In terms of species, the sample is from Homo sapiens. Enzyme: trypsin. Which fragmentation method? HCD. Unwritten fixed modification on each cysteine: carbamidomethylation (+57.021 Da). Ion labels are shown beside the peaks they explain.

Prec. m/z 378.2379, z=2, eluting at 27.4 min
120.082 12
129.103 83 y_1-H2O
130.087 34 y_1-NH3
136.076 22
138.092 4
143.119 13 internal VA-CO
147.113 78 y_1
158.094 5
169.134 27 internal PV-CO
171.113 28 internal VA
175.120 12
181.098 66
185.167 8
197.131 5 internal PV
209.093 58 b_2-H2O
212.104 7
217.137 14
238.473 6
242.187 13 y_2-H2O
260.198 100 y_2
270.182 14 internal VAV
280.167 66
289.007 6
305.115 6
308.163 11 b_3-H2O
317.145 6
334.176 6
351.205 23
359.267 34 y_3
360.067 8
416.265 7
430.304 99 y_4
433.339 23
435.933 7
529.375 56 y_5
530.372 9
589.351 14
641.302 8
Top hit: EPVAVLK 99%
Molecular formula: C35H62N8O10; Theoretical neutral mass: 754.4589 Da; Precursor error: +3.1 ppm; Source protein: Beta-hexosaminidase subunit beta (HEXB, P07686); Species: Homo sapiens; Residues the ladder does not order: E1-P2